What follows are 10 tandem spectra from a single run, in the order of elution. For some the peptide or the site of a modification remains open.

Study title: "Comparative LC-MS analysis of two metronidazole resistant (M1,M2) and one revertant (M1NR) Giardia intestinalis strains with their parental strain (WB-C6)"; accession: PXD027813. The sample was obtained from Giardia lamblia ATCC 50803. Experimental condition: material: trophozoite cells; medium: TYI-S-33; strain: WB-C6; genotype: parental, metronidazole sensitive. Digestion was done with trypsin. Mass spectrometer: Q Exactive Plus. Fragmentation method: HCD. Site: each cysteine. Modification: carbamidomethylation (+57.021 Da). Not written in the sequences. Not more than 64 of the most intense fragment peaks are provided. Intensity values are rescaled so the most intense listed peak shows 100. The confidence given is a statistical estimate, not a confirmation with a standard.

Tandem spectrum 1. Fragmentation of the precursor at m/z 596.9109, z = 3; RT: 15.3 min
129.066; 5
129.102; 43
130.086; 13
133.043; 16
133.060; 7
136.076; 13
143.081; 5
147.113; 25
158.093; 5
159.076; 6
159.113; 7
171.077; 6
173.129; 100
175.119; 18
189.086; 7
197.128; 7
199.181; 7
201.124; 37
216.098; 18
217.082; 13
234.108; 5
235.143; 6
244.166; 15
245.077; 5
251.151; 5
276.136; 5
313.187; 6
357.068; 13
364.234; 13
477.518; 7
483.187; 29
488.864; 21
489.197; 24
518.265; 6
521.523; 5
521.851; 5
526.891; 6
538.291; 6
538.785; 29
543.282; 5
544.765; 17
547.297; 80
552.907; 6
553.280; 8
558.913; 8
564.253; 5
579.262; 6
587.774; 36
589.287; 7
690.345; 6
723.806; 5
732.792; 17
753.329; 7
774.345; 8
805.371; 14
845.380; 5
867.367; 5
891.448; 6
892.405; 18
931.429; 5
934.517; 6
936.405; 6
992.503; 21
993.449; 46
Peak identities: none made
Rank 1: no peptide assigned

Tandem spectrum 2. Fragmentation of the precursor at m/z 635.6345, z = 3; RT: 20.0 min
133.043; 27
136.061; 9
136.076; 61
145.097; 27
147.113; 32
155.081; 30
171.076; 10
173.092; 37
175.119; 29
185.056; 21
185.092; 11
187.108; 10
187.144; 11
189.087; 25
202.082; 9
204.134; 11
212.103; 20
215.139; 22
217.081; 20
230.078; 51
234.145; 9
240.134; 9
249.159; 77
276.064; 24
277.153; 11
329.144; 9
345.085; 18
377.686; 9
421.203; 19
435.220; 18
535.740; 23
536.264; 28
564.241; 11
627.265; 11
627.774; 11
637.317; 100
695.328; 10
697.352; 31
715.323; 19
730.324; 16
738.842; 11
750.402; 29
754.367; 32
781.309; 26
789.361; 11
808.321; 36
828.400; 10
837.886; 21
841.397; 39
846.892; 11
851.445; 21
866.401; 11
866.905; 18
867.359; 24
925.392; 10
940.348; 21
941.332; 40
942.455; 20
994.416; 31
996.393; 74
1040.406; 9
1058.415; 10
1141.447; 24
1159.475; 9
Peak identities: none made
Rank 1: unknown

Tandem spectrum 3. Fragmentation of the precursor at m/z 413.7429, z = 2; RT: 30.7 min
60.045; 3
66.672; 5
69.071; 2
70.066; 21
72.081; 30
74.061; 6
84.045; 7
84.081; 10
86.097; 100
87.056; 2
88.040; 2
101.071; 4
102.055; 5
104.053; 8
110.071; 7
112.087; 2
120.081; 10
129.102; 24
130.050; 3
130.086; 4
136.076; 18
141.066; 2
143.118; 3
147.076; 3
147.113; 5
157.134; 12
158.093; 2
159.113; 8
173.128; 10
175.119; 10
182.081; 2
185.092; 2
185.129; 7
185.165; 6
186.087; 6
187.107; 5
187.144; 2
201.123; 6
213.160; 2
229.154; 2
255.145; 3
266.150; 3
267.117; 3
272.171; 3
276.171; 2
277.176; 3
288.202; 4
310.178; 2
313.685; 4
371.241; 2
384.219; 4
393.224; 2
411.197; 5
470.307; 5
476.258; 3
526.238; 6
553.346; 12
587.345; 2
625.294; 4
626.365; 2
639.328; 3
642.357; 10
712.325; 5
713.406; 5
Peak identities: none made
Rank 1: unassigned

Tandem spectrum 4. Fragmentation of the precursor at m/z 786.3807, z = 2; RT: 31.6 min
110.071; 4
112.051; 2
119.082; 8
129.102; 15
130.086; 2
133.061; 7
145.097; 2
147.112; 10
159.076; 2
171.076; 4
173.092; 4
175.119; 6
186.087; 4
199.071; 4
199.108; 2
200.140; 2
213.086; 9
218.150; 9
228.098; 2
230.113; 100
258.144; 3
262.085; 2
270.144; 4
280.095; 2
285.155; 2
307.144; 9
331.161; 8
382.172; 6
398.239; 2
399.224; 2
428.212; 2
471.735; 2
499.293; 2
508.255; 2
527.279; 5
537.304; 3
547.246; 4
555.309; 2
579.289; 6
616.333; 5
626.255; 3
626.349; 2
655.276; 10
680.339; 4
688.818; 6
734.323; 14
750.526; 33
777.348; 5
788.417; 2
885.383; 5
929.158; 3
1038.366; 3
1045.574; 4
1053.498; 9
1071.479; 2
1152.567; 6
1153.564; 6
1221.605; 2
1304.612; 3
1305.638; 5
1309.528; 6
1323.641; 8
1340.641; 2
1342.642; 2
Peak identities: none made
Rank 1: no confident match

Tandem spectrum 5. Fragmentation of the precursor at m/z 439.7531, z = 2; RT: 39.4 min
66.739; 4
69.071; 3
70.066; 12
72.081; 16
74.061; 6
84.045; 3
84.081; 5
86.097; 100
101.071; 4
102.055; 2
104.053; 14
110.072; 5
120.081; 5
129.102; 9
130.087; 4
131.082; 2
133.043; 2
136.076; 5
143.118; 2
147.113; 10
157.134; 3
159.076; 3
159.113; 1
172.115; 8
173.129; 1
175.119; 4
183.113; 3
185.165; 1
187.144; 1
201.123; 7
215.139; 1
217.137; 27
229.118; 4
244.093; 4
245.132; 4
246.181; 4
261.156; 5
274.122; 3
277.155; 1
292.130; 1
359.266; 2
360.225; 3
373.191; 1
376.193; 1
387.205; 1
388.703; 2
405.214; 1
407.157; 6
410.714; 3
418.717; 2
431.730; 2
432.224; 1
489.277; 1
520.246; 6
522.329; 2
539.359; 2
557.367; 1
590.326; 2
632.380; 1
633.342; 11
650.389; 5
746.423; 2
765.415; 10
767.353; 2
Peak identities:
m/z 72.081: imm(V)
m/z 84.045: imm(Q-NH3)
m/z 84.081: imm(K-NH3)
m/z 86.097: imm(L/I)
m/z 101.071: imm(Q)
m/z 129.102: y1-H2O
m/z 130.087: y1-NH3
m/z 136.076: imm(Y)
m/z 147.113: y1
m/z 201.123: int(DI-CO)
m/z 229.118: int(DI)
m/z 244.093: int(QD)
m/z 246.181: y2
m/z 277.155: b2
m/z 359.266: y3
m/z 387.205: b3-H2O
m/z 405.214: b3
m/z 520.246: b4
Rank 1: YIQDIVK (40%)

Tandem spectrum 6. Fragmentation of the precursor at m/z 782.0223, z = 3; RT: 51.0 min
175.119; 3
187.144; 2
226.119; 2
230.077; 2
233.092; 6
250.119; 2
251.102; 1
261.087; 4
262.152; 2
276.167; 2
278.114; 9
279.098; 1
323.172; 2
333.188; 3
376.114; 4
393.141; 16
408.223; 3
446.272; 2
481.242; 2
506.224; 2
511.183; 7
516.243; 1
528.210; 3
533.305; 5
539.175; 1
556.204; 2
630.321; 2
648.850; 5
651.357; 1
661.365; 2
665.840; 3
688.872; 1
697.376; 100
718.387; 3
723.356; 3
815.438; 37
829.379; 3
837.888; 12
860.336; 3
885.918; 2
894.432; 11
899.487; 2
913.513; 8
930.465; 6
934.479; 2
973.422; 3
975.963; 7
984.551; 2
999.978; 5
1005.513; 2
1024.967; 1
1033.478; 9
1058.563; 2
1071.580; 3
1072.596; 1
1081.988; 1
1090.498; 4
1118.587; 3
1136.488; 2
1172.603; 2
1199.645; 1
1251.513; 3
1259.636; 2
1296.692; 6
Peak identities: none made
Rank 1: not identified

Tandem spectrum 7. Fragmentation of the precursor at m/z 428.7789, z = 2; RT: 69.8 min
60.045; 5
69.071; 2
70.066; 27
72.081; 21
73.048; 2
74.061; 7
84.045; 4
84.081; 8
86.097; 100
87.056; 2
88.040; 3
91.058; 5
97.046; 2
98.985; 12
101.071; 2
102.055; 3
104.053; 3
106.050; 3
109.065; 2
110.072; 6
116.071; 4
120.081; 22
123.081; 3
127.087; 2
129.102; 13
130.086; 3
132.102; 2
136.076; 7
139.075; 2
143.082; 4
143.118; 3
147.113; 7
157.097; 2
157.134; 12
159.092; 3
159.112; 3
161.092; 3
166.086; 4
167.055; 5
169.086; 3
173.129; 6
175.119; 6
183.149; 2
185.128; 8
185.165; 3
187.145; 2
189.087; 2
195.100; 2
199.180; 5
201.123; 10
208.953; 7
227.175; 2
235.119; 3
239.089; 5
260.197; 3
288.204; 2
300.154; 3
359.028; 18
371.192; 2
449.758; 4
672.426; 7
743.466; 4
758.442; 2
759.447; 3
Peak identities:
m/z 84.081: imm(K-NH3)
m/z 86.097: imm(L/I)
m/z 88.040: imm(D)
m/z 129.102: y1-H2O
m/z 130.086: y1-NH3
m/z 147.113: y1
m/z 157.134: a2
m/z 185.128: b2
m/z 260.197: y2
m/z 300.154: int(ALD)
m/z 371.192: int(AALD)
m/z 672.426: y6
m/z 743.466: y7
Rank 1: IAALDILK (40%)

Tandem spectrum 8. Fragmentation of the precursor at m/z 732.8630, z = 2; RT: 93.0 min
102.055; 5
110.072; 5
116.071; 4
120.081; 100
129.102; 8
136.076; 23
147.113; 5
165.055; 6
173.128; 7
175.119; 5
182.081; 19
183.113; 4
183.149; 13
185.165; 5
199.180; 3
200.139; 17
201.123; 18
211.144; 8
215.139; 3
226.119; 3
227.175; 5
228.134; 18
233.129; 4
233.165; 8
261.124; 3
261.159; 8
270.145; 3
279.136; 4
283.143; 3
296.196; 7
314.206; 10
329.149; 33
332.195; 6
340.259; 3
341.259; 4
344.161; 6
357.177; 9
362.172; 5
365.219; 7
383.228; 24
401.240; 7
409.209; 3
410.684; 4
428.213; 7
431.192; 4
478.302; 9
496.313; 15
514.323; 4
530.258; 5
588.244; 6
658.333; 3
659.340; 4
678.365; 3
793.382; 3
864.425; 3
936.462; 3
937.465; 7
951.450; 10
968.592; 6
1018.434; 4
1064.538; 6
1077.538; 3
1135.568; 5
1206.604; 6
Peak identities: none made
Rank 1: none found

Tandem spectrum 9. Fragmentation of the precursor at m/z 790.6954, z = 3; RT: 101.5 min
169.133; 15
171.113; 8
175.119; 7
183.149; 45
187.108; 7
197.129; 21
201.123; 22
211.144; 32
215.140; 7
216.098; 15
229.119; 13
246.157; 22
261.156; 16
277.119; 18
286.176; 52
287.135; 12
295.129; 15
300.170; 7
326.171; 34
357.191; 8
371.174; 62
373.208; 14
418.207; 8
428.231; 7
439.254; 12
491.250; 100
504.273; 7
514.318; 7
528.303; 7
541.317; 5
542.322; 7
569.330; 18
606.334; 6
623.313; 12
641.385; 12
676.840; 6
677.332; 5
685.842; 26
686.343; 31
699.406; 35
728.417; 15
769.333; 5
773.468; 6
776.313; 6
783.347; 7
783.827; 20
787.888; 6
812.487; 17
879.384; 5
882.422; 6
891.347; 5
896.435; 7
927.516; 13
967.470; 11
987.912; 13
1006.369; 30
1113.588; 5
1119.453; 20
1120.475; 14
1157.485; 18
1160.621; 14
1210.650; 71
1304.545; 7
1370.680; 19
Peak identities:
m/z 187.108: y2-NH3
m/z 623.313: y7
m/z 783.347: y8
m/z 879.384: b8
m/z 896.435: y9
m/z 967.470: y10
m/z 1157.485: b10
m/z 1304.545: b11
Rank 1: (+42.01)-SDPTIHDAYDFVAICGAGSFGK (90%)
PTMs: acetylation on the N-terminus | Elemental formula: C105H152N26O35S | Explained intensity: 7%

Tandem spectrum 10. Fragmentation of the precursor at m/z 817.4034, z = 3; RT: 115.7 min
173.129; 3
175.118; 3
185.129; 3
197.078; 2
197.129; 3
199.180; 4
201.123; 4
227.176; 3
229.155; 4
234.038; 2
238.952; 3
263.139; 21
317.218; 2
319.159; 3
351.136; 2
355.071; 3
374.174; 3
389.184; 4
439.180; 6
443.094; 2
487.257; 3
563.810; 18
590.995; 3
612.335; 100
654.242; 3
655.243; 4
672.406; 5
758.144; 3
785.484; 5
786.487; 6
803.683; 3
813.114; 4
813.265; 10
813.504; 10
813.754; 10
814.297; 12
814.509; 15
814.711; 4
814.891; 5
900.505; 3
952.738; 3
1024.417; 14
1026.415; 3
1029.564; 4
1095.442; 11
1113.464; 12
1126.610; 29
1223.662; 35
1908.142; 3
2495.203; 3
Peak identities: none made
Rank 1: unassigned